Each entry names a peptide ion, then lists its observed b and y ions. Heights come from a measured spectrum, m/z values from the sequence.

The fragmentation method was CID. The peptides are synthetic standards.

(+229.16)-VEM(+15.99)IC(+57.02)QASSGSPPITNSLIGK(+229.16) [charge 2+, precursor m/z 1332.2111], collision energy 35
- 376.276|1 [y1]
- 433.297|12 [y2]
- 458.281|7 [b2]
- 546.381|7 [y3]
- 605.317|3 [b3]
- 634.892|1 [y10^2]
- 659.465|5 [y4]
- 718.401|4 [b4]
- 746.497|7 [y5]
- 860.540|7 [y6]
- 878.431|4 [b5]
- 961.588|18 [y7]
- 1006.490|8 [b6]
- 1074.672|2 [y8]
- 1077.527|11 [b7]
- 1103.574|2 [y19^2]
- 1164.559|6 [b8]
- 1171.725|9 [y9]
- 1251.591|11 [b9]
- 1268.778|100 [y10]
- 1308.613|4 [b10]
- 1355.810|6 [y11]
- 1395.645|30 [b11]
- 1412.831|12 [y12]
- 1499.863|10 [y13]
- 1586.895|12 [y14]
- 1589.750|1 [b13]
- 1657.932|8 [y15]
- 1702.834|3 [b14]
- 1785.991|2 [y16]
- 1803.882|1 [b15]
- 1917.925|1 [b16]
- 1946.021|4 [y17]

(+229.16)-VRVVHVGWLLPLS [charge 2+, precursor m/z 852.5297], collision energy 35
- 316.187|5 [y3]
- 429.271|2 [y4]
- 460.306|3 [b6^2]
- 488.816|6 [b7^2]
- 560.829|2 [y10^2]
- 581.856|34 [b8^2]
- 584.408|1 [b3]
- 638.398|83 [b9^2]
- 683.477|4 [b4]
- 694.940|100 [b10^2]
- 743.466|11 [b11^2]
- 785.456|2 [y7]
- 800.008|21 [b12^2]
- 820.535|9 [b5]
- 919.604|7 [b6]
- 976.625|3 [b7]
- 1021.583|2 [y9]
- 1162.705|3 [b8]
- 1275.789|6 [b9]
- 1388.873|23 [b10]

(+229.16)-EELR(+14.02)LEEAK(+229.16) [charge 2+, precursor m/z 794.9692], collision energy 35
- 359.213|11 [b1]
- 376.276|21 [y1]
- 386.232|3 [b4^2]
- 447.313|61 [y2]
- 488.255|20 [b2]
- 494.803|2 [y6^2]
- 507.295|9 [b6^2]
- 551.345|100 [y7^2]
- 571.816|11 [b7^2]
- 576.355|38 [y3]
- 601.339|10 [b3]
- 607.335|17 [b8^2]
- 615.866|82 [y8^2]
- 705.398|16 [y4]
- 771.456|70 [b4]
- 818.482|29 [y5]
- 884.540|6 [b5]
- 988.599|3 [y6]
- 1013.583|41 [b6]
- 1101.683|12 [y7]
- 1142.625|61 [b7]
- 1213.663|16 [b8]
- 1230.725|5 [y8]

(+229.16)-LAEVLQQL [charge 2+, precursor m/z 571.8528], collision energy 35
- 260.160|35 [y2]
- 343.254|7 [b1]
- 388.219|19 [y3]
- 414.291|5 [b2]
- 501.303|19 [y4]
- 543.334|25 [b3]
- 600.372|5 [y5]
- 642.402|70 [b4]
- 729.414|2 [y6]
- 755.486|88 [b5]
- 883.545|100 [b6]
- 1011.604|4 [b7]

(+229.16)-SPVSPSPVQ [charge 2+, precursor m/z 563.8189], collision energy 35
- 246.145|2 [y2]
- 317.202|9 [b1]
- 343.198|77 [y3]
- 414.255|31 [b2]
- 430.230|6 [y4]
- 513.323|80 [b3]
- 527.282|85 [y5]
- 600.355|82 [b4]
- 614.314|59 [y6]
- 697.408|12 [b5]
- 713.383|3 [y7]
- 784.440|100 [b6]
- 810.436|11 [y8]
- 881.493|8 [b7]
- 980.561|94 [b8]

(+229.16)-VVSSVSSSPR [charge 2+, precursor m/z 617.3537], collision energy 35
- 175.119|4 [y1]
- 272.172|12 [y2]
- 316.672|2 [y6^2]
- 329.239|58 [b1]
- 359.204|10 [y3]
- 360.188|4 [y7^2]
- 403.704|2 [y8^2]
- 428.307|35 [b2]
- 446.236|7 [y4]
- 453.238|4 [y9^2]
- 515.339|17 [b3]
- 533.268|15 [y5]
- 602.371|98 [b4]
- 632.336|7 [y6]
- 701.440|23 [b5]
- 719.368|16 [y7]
- 788.472|24 [b6]
- 806.400|55 [y8]
- 875.504|18 [b7]
- 905.469|100 [y9]
- 962.536|30 [b8]
- 1059.588|11 [b9]

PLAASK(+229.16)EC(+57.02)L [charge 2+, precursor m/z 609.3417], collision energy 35
- 211.144|13 [b2]
- 282.181|22 [b3]
- 292.133|10 [y2]
- 353.218|13 [b4]
- 399.258|4 [b6^2]
- 421.175|8 [y3]
- 433.236|3 [y5^2]
- 440.250|6 [b5]
- 463.779|20 [b7^2]
- 468.755|3 [y6^2]
- 504.273|24 [y7^2]
- 543.794|100 [b8^2]
- 560.815|15 [y8^2]
- 778.433|20 [y4]
- 797.508|23 [b6]
- 865.465|48 [y5]
- 926.551|17 [b7]
- 936.502|40 [y6]
- 1007.539|47 [y7]
- 1120.623|3 [y8]

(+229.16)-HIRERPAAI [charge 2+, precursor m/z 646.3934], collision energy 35
- 367.229|9 [b1]
- 371.229|7 [y4]
- 383.232|3 [b4^2]
- 461.283|56 [b5^2]
- 463.283|2 [y8^2]
- 480.313|10 [b2]
- 509.809|4 [b6^2]
- 527.330|35 [y5]
- 545.328|26 [b7^2]
- 580.846|100 [b8^2]
- 636.414|13 [b3]
- 656.373|8 [y6]
- 765.457|27 [b4]
- 812.474|3 [y7]
- 921.558|12 [b5]
- 925.558|5 [y8]

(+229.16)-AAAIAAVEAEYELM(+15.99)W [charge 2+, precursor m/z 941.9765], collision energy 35
- 301.207|3 [b1]
- 352.133|25 [y2]
- 372.244|8 [b2]
- 443.282|8 [b3]
- 465.217|14 [y3]
- 556.366|20 [b4]
- 594.259|12 [y4]
- 627.403|22 [b5]
- 698.440|37 [b6]
- 757.323|37 [y5]
- 797.508|100 [b7]
- 886.365|20 [y6]
- 926.551|46 [b8]
- 957.402|8 [y7]
- 997.588|41 [b9]
- 1086.445|58 [y8]
- 1126.631|88 [b10]
- 1185.513|15 [y9]
- 1256.550|8 [y10]
- 1289.694|42 [b11]
- 1327.588|10 [y11]
- 1418.736|42 [b12]
- 1440.672|3 [y12]
- 1511.709|3 [y13]
- 1531.821|49 [b13]
- 1582.746|12 [y14]
- 1678.856|3 [b14]

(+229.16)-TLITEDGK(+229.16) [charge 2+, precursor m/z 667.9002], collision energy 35
- 331.218|16 [b1]
- 376.276|4 [y1]
- 433.297|100 [y2]
- 444.302|27 [b2]
- 548.324|17 [y3]
- 557.386|35 [b3]
- 658.434|29 [b4]
- 677.367|8 [y4]
- 778.414|52 [y5]
- 787.476|12 [b5]
- 891.498|23 [y6]
- 902.503|85 [b6]
- 959.525|3 [b7]
- 1004.583|18 [y7]

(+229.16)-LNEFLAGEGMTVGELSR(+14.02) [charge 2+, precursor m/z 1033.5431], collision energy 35
- 343.254|13 [b1]
- 389.251|10 [y3]
- 457.297|20 [b2]
- 518.293|2 [y4]
- 575.315|17 [y5]
- 586.340|63 [b3]
- 667.343|1 [y13^2]
- 674.383|10 [y6]
- 733.408|78 [b4]
- 740.877|1 [y14^2]
- 775.431|20 [y7]
- 846.492|100 [b5]
- 862.420|2 [y16^2]
- 906.471|8 [y8]
- 917.529|88 [b6]
- 963.493|93 [y9]
- 974.551|29 [b7]
- 1092.535|17 [y10]
- 1103.593|67 [b8]
- 1149.557|100 [y11]
- 1160.615|19 [b9]
- 1220.594|96 [y12]
- 1291.655|24 [b10]
- 1333.678|58 [y13]
- 1392.703|15 [b11]
- 1480.746|51 [y14]
- 1491.771|14 [b12]
- 1548.793|4 [b13]
- 1609.789|14 [y15]
- 1677.836|16 [b14]
- 1723.832|34 [y16]
- 1790.920|5 [b15]
- 1877.952|6 [b16]